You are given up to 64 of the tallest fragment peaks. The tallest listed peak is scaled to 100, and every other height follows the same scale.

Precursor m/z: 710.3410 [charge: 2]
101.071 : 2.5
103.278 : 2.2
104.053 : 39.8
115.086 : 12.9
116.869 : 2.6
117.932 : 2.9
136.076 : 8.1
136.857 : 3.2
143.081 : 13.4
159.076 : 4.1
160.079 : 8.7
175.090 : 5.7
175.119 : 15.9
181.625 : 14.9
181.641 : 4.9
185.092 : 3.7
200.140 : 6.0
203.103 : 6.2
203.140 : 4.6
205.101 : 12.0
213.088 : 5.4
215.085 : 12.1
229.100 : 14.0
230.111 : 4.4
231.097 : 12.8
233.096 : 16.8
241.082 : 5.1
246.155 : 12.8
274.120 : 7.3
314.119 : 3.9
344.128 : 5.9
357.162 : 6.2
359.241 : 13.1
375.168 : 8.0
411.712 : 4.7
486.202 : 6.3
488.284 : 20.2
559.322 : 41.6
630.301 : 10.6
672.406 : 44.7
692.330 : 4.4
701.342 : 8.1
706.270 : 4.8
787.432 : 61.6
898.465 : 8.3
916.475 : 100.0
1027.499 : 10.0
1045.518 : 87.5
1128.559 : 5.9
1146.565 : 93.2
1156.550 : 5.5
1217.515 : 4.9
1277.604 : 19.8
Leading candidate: AAMTEEDLAELAR
Probability correct: 99%
Next best: none
Modified residues: none
Chemical formula: C58H98N16O23S
Precursor error: -2.6 ppm
Bonds covered: 11 of 12
Stretches of unproven order: none
Fragment matches:
916.475 y8
1146.565 y10
1045.518 y9
787.432 y7
672.406 y6
559.322 y5
104.053 imm M
488.284 y4
1277.604 y11
233.096 internal MT
175.119 y1
143.081 b2
359.241 y3
115.086 a2
231.097 internal TE
246.155 y2
215.085 internal MT-H2O
205.101 internal MT-CO
630.301 y11-H2O++
1027.499 y9-H2O
898.465 y8-H2O
701.342 p-H2O++
375.168 b4
274.120 b3
486.202 b5-H2O
203.103 internal TE-CO
357.162 b4-H2O
1128.559 y10-H2O
213.088 internal TE-H2O

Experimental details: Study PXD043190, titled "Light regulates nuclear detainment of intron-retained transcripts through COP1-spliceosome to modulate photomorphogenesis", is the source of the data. Sample organism: Arabidopsis thaliana. The digestion used trypsin. Fragmentation was carried out by HCD, with Orbitrap Fusion as the instrument.